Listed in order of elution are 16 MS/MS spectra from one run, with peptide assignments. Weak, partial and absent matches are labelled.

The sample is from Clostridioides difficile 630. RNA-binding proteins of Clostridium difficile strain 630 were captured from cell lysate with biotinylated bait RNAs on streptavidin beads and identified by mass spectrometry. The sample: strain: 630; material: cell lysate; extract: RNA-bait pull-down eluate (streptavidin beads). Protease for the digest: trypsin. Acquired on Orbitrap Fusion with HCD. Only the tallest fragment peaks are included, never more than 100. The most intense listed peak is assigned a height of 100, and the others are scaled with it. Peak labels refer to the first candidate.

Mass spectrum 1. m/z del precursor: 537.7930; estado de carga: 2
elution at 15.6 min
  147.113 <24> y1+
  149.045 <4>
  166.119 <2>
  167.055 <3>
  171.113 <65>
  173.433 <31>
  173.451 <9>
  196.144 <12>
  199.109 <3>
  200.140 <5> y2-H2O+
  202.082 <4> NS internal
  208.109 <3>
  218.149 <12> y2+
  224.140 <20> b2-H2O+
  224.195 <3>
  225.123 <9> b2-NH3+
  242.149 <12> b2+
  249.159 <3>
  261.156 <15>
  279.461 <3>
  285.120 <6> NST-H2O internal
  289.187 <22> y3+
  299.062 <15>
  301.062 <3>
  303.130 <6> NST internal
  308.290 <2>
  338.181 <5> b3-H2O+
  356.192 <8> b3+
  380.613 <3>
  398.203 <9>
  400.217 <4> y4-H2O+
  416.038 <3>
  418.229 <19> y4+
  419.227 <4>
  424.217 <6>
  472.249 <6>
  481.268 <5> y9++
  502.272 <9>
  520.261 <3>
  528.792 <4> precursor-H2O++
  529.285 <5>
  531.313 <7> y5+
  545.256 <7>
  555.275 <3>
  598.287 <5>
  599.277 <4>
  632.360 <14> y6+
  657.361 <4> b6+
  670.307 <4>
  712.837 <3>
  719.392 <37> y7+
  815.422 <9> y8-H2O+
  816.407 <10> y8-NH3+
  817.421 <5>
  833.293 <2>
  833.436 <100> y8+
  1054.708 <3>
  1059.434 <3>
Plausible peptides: {"[Acetyl]-AKNSTIEAAK": "likely, 70%", "AK[Acetyl]NSTIEAAK": "long shot, 15%"}
Same sequence; the site is what is uncertain.
Protein match: Aldehyde-alcohol dehydrogenase (adhE1, Q184F6) | Taxon: Clostridioides difficile | Measured neutral mass: 1073.571 Da

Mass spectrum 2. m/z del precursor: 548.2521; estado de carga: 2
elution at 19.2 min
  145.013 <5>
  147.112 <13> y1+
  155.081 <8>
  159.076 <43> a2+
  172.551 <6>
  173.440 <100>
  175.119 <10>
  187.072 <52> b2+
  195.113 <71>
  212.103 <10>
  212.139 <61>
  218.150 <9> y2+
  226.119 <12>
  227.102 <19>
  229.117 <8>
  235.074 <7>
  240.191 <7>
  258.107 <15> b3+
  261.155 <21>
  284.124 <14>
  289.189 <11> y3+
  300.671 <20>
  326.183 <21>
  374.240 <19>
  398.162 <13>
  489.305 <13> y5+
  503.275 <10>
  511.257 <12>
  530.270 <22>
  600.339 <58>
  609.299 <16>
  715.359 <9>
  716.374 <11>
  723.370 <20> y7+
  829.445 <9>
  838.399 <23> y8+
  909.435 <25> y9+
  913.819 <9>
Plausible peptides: {"GEADAM[Dioxidation]SIAAK": "very likely, 90%"}
Modified residues: dioxidation on M6 | Theoretical neutral mass: 1094.4914 Da | Share of listed intensity explained: 28% | Protein match: Cell wall binding protein cwp2 (cwp2, Q183M5) | Taxon: Clostridioides difficile | Measured neutral mass: 1094.490 Da

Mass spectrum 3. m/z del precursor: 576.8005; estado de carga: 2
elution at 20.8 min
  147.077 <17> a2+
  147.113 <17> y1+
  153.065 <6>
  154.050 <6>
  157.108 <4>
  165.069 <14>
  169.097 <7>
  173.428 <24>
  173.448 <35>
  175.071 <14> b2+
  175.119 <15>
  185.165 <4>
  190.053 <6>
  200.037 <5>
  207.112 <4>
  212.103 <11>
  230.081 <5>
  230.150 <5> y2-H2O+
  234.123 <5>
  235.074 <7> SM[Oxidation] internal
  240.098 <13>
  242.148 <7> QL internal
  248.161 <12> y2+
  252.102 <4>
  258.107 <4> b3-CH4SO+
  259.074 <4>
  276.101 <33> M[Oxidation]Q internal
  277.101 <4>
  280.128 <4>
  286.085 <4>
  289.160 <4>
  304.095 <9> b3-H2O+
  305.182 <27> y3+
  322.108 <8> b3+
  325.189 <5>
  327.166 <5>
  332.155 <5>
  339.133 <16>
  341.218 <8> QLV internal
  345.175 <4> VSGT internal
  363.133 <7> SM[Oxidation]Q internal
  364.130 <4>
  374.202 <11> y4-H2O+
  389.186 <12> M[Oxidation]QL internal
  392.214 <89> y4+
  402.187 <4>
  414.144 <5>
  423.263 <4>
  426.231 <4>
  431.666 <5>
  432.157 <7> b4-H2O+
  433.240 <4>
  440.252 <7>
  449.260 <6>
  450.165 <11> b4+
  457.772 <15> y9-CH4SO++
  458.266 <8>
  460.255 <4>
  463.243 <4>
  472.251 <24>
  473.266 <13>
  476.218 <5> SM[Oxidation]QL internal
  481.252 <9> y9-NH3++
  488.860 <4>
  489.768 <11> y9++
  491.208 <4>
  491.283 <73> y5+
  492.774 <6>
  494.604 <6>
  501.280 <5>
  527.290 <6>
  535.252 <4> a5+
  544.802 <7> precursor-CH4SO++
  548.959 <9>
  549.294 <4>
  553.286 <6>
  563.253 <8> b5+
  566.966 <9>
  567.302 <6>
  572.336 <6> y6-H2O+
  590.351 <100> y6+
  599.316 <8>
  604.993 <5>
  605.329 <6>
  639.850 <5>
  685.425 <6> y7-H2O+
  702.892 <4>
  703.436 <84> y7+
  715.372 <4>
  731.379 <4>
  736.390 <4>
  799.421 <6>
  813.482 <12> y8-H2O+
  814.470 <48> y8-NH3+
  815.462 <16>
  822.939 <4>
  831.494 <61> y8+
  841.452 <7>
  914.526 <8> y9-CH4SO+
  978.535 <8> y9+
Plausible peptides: {"SSM[Oxidation]QLVVSGTK": "likely, 75%", "something unlisted": "long shot, 25%"}
Measured neutral mass: 1151.586 Da

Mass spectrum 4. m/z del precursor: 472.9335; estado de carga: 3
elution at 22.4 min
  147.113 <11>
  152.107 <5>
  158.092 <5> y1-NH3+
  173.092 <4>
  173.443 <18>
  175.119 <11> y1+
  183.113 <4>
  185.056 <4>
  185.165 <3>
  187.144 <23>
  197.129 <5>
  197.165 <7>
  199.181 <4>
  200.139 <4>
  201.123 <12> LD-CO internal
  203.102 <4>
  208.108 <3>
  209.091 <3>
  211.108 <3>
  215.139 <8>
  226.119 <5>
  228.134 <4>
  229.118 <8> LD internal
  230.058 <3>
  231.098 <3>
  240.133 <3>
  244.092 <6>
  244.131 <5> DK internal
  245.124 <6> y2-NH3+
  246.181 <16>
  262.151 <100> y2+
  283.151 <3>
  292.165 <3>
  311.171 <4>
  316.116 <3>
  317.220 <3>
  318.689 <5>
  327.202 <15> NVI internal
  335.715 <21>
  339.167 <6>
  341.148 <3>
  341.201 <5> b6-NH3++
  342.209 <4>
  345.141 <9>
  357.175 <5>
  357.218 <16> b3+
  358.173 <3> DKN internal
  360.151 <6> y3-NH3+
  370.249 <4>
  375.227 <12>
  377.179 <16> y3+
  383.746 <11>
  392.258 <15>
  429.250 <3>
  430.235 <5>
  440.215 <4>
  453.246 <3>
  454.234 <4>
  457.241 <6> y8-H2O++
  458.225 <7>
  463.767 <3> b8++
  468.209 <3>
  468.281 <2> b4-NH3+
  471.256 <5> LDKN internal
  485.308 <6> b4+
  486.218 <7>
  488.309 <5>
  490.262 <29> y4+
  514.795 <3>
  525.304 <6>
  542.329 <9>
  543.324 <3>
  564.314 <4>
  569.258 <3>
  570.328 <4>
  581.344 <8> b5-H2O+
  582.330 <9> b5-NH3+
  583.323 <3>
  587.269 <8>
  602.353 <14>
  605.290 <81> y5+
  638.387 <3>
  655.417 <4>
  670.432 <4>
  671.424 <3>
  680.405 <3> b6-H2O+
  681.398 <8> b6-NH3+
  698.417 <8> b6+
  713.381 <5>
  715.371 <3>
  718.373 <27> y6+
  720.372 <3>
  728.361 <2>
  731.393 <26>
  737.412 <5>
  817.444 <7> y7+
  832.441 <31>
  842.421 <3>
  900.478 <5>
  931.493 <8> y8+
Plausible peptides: {"KLDKNVIDIDSR isolated at M+1": "near certain, 99%"}
Modified residues: none | Theoretical neutral mass: 1414.7780 Da | Share of listed intensity explained: 48% | Protein match: Sigma-54 interacting protein (CD630_32330, Q17ZX8) | Taxon: Clostridioides difficile | Measured neutral mass: 1415.779 Da (M+1 peak)

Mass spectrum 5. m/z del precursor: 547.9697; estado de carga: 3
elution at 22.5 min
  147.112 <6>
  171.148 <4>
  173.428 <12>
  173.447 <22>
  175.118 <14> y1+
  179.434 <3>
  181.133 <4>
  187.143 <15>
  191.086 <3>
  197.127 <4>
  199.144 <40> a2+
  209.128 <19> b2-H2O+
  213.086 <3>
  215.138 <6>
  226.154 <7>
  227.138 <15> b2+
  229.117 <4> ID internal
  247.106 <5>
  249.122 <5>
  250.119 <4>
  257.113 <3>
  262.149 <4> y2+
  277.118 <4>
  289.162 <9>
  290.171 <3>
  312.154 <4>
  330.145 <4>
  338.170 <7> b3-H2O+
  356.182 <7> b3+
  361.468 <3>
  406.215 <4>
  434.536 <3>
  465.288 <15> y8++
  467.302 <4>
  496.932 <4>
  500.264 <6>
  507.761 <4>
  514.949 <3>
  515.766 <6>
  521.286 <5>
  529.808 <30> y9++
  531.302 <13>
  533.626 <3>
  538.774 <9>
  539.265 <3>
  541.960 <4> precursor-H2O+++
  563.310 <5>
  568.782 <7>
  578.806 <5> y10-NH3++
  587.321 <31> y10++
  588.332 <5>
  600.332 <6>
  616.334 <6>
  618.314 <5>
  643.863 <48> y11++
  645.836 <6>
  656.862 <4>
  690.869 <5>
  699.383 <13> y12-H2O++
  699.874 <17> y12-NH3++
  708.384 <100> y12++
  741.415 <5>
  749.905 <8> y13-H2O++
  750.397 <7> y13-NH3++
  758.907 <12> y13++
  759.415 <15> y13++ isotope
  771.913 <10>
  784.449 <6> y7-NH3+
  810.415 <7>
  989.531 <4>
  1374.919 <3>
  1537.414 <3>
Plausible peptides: {"[Delta:H(2)C(2)]-VTEIDEKGRVNLSR": "likely, 80%", "something unlisted": "long shot, 20%"}
Measured neutral mass: 1640.887 Da

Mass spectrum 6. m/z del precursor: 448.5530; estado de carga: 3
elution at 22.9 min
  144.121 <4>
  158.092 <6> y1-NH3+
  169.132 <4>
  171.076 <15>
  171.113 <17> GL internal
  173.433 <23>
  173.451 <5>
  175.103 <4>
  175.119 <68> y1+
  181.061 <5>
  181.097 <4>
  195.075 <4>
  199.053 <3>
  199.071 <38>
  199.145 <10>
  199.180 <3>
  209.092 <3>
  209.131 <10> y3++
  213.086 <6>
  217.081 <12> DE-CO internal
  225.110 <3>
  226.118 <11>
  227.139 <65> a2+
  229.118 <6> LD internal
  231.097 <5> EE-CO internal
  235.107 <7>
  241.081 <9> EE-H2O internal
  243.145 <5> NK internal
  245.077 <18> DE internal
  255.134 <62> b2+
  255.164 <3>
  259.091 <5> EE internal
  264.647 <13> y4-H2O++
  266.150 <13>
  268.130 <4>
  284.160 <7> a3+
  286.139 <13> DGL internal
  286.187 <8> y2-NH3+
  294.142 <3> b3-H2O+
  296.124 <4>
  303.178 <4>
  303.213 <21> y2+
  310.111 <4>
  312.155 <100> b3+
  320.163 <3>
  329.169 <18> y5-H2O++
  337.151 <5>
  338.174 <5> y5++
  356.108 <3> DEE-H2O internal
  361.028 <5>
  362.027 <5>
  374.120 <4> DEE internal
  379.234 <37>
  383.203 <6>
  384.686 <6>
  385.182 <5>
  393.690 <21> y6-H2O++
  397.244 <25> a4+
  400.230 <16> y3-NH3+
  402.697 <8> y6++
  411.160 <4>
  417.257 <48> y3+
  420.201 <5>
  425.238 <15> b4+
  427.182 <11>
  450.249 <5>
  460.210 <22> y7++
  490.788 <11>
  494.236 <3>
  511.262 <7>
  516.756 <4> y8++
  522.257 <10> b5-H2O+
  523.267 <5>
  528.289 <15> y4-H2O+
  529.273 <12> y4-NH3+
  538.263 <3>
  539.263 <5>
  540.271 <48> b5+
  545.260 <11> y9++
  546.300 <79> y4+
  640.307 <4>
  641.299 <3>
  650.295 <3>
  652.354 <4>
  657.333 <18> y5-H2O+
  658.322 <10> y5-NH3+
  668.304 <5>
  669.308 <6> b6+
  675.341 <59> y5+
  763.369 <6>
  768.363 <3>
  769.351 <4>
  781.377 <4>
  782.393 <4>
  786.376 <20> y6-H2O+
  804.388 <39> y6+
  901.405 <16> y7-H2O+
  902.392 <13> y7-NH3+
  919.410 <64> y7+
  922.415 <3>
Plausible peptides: {"[Delta:H(2)C(2)]-LDGLDEEENKR": "very likely, 90%"}
Modified residues: an acetaldehyde adduct on the N-terminus | Theoretical neutral mass: 1342.6365 Da | Share of listed intensity explained: 75% | Protein match: Polyribonucleotide nucleotidyltransferase (pnp, Q18BI4) | Taxon: Clostridioides difficile | Measured neutral mass: 1342.637 Da

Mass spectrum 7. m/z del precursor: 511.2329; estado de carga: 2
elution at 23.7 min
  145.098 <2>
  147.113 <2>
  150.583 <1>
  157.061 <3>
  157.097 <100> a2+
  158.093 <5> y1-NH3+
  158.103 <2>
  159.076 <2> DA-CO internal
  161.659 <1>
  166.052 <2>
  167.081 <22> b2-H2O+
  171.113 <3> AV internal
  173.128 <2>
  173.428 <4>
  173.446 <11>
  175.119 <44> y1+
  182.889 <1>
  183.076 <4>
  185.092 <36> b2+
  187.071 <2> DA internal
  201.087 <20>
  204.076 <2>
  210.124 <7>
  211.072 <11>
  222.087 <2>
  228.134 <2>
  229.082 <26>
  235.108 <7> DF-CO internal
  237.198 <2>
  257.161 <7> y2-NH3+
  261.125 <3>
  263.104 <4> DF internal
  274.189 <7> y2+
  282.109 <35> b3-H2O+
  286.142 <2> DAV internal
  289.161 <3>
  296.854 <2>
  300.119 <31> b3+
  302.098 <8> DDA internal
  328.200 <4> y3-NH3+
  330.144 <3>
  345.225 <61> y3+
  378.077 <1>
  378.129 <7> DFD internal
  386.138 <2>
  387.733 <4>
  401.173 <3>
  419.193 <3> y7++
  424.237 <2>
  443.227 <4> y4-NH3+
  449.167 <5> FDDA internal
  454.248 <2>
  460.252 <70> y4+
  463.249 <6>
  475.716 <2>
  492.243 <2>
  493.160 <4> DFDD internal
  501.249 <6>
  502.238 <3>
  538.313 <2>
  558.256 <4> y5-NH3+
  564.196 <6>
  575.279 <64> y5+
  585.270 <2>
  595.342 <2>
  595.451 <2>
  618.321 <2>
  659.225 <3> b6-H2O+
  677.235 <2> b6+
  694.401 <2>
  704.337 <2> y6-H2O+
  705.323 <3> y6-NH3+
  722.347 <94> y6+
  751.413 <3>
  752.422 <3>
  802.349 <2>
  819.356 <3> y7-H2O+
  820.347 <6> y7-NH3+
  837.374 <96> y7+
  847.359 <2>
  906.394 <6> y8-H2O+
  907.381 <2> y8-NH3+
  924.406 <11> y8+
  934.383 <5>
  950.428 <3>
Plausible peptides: {"[Delta:H(2)C(2)]-ASDFDDAVR": "very likely, 90%"}
Modified residues: an acetaldehyde adduct on the N-terminus | Theoretical neutral mass: 1020.4512 Da | Share of listed intensity explained: 81% | Protein match: Aldehyde-alcohol dehydrogenase (adhE1, Q184F6) | Taxon: Clostridioides difficile | Measured neutral mass: 1020.451 Da

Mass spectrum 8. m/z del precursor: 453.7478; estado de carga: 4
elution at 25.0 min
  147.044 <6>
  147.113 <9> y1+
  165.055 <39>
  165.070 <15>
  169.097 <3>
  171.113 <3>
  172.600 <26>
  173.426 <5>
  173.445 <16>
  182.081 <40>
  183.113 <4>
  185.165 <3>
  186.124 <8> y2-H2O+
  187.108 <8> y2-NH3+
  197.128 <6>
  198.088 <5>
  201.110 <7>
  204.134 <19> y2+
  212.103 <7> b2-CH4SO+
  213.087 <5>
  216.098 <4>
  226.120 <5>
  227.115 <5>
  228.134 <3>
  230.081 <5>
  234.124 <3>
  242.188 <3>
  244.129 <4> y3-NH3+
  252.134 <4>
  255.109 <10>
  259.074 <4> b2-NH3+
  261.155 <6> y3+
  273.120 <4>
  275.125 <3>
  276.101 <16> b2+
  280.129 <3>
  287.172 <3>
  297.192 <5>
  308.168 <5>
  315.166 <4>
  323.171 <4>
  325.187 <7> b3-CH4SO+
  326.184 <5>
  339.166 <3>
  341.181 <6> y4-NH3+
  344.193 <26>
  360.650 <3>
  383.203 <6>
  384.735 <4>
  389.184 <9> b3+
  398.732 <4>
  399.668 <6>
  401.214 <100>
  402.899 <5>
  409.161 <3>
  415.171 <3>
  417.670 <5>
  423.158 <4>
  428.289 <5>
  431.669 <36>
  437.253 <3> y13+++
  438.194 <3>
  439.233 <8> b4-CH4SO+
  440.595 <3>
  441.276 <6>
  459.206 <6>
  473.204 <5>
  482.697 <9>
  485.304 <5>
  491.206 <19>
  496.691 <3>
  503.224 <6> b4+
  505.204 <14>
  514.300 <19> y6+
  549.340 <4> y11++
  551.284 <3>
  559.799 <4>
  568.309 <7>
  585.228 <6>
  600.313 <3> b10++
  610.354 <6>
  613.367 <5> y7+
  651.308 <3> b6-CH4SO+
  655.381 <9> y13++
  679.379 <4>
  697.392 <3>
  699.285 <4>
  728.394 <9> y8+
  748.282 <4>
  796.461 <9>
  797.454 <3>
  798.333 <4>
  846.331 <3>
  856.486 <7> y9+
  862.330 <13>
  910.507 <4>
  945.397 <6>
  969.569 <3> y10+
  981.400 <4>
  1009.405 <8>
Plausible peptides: {"M[Oxidation]QINPDKIKDVVGPGGK": "likely, 75%", "something unlisted": "long shot, 25%"}
Measured neutral mass: 1810.962 Da

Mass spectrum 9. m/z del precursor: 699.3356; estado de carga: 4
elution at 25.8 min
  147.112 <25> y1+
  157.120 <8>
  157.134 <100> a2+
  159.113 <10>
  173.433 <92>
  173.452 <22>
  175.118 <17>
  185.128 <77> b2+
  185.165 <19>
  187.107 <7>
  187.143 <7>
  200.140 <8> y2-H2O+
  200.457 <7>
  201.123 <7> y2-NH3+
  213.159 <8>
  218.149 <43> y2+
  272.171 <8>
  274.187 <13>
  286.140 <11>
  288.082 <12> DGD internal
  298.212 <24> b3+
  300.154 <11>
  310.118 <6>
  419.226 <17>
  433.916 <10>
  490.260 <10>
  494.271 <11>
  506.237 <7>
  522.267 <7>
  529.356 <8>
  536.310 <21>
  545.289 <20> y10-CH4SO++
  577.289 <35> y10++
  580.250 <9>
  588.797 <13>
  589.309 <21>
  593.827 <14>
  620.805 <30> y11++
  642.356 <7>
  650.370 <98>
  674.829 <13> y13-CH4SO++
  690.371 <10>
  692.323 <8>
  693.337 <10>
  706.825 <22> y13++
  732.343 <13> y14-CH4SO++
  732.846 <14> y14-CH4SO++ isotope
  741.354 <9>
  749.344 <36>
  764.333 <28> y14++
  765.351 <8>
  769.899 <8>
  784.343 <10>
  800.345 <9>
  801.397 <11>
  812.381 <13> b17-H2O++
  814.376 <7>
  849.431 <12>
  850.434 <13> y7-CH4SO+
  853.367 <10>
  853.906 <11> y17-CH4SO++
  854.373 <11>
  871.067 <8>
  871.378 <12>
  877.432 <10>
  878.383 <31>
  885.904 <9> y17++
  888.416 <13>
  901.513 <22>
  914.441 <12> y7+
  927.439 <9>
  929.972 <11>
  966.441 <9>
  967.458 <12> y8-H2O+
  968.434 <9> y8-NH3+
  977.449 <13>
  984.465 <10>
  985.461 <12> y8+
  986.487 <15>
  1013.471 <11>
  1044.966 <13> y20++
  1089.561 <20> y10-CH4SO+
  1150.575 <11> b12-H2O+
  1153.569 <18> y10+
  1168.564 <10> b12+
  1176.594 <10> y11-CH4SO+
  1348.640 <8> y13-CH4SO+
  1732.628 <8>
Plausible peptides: {"ALLVDGHGNFGSVDGDSPAAM[Oxidation]RYTEAK": "toss-up, 40%", "something unlisted": "toss-up, 60%"}
Measured neutral mass: 2793.313 Da

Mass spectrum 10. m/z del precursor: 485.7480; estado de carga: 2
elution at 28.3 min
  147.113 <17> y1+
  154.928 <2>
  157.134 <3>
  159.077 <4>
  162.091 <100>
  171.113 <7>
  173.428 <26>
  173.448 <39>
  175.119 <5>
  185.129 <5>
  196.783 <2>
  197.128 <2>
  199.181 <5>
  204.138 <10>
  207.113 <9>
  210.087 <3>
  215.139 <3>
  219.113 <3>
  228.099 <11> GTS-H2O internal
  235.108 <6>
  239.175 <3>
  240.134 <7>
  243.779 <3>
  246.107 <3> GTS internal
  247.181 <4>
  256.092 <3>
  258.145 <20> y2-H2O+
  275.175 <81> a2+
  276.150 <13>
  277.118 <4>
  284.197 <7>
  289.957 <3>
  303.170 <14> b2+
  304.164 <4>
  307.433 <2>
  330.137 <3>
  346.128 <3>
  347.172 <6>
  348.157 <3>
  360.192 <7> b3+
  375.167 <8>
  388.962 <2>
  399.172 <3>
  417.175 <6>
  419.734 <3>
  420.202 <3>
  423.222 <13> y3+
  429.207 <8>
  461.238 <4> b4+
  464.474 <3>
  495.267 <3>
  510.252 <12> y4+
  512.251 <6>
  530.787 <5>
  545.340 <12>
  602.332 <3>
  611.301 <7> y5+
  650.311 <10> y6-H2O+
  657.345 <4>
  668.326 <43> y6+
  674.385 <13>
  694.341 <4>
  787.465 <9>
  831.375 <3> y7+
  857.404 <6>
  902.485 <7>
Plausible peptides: {"[Delta:H(2)C(2)]-IYGTSFEK": "likely, 65%", "something unlisted": "long shot, 35%"}
Measured neutral mass: 969.481 Da

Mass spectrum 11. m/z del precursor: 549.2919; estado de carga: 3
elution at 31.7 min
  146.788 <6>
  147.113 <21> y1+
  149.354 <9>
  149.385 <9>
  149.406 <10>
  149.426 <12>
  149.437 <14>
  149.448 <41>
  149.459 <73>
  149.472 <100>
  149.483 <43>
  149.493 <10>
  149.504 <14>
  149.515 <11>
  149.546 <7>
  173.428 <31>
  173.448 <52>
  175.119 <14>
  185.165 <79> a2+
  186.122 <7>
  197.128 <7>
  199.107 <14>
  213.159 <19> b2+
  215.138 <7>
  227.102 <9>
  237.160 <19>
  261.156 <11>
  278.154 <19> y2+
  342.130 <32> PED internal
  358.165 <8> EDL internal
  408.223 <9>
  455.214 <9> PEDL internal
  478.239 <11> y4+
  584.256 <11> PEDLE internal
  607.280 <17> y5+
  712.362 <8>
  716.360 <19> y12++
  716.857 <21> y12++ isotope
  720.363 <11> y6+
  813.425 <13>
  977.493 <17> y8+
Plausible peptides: {"LVPEDLEKIEAEMK isolated at M+2": "near certain, 99%"}
Modified residues: none | Theoretical neutral mass: 1642.8488 Da | Share of listed intensity explained: 34% | Protein match: Threonine--tRNA ligase (thrS, Q189B8) | Taxon: Clostridioides difficile | Measured neutral mass: 1644.854 Da (M+2 peak)

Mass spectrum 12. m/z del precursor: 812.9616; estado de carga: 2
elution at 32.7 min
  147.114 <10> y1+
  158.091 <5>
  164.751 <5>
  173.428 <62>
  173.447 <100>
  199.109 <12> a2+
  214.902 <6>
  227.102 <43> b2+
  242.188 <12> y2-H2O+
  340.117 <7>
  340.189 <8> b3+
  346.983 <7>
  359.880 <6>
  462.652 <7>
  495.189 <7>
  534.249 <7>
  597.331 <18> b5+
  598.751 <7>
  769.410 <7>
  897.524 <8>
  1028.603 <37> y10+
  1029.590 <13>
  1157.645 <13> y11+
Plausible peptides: {"[Delta:H(2)C(2)]-EALKEPVSSIVDAIK": "toss-up, 40%", "something unlisted": "toss-up, 60%"}
Measured neutral mass: 1623.909 Da

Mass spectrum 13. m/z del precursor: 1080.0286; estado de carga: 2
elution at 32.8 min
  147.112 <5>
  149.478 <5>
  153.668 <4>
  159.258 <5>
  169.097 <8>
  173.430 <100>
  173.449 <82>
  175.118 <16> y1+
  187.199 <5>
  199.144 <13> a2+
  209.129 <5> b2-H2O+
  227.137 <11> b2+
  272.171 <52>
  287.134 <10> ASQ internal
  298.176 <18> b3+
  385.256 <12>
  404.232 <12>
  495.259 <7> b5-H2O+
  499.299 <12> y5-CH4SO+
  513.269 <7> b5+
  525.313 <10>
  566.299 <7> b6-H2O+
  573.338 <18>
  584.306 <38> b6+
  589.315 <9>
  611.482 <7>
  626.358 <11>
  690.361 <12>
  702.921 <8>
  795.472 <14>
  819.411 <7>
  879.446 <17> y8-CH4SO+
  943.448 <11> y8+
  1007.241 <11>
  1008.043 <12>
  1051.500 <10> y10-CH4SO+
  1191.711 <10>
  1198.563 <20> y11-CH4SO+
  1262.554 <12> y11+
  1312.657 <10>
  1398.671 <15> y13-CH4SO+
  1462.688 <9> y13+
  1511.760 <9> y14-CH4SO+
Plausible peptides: {"[Acetyl]-ALASQALSIFGDHQDVM[Oxidation]AAR": "long shot, 35%", "something unlisted": "likely, 65%"}
Measured neutral mass: 2158.043 Da

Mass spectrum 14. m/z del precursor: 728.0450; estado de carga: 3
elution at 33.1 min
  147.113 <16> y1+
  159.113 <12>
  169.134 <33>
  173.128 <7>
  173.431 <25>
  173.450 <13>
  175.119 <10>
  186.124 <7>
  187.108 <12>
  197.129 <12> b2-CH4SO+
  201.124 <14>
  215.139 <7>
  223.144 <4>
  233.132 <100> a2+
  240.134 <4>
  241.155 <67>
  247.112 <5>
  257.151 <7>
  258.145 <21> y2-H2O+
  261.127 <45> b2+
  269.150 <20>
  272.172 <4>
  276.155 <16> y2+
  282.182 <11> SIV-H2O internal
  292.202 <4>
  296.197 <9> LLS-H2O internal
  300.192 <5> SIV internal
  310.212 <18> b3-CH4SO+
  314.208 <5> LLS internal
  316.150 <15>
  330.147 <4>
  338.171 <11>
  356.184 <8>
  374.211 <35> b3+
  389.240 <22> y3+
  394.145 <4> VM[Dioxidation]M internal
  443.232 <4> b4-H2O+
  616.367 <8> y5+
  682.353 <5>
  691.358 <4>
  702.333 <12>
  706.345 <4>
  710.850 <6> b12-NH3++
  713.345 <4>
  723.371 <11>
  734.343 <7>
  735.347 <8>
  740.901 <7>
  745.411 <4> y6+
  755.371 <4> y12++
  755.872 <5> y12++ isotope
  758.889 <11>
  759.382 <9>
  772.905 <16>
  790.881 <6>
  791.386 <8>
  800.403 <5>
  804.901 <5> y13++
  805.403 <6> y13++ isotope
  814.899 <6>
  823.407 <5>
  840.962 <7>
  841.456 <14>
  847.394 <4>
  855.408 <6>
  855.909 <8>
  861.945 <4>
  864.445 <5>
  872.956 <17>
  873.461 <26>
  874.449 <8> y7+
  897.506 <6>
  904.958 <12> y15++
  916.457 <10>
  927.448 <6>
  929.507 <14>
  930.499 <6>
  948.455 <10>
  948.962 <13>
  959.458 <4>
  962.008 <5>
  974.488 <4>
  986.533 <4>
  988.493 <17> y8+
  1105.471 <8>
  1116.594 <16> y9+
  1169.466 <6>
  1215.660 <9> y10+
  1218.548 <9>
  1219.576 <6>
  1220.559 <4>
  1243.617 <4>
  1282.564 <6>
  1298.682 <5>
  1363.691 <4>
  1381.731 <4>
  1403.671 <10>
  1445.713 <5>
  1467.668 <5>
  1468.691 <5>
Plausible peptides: {"M[Oxidation]LLSIVM[Dioxidation]MVKNEENILEK": "toss-up, 45%", "M[Oxidation]LLSIVMM[Dioxidation]VKNEENILEK": "toss-up, 45%"}
Same sequence; the site is what is uncertain.
Protein match: Glycosyltransferase (CD630_02400, Q18CX6) | Taxon: Clostridioides difficile | Measured neutral mass: 2181.113 Da

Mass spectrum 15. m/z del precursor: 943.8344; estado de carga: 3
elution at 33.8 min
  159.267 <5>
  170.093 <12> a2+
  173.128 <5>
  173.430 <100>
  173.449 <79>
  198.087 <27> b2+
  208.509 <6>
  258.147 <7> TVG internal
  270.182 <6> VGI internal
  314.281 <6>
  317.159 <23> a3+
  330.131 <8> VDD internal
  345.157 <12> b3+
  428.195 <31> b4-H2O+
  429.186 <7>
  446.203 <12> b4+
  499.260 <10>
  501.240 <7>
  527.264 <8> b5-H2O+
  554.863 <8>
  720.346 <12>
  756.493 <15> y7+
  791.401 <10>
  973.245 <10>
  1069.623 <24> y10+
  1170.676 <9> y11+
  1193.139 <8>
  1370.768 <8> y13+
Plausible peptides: {"[Delta:H(2)C(2)]-NGFTVGIVDDVTNTSLTPSEPIKIASK": "toss-up, 40%", "something unlisted": "toss-up, 60%"}
Measured neutral mass: 2828.481 Da

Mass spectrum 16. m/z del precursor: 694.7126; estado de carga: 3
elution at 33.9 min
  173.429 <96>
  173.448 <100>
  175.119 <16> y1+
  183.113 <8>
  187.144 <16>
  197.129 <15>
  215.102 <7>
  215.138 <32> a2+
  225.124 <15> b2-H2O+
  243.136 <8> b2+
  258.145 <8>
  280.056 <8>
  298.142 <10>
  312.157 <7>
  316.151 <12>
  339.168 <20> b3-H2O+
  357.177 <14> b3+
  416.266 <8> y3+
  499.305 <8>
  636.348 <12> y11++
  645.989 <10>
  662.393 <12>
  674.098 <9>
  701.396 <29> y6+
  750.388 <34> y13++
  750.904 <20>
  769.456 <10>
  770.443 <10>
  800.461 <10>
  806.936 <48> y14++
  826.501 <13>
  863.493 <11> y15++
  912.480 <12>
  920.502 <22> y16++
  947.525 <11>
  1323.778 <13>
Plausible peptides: {"ELNILLDEIGRN[Deamidated]GVELQR": "very likely, 85%", "something unlisted": "long shot, 15%"}
Modified residues: deamidation on N12 | Theoretical neutral mass: 2081.1117 Da | Share of listed intensity explained: 39% | Protein match: DNA gyrase subunit B (gyrB, Q18C89) | Taxon: Clostridioides difficile | Measured neutral mass: 2081.116 Da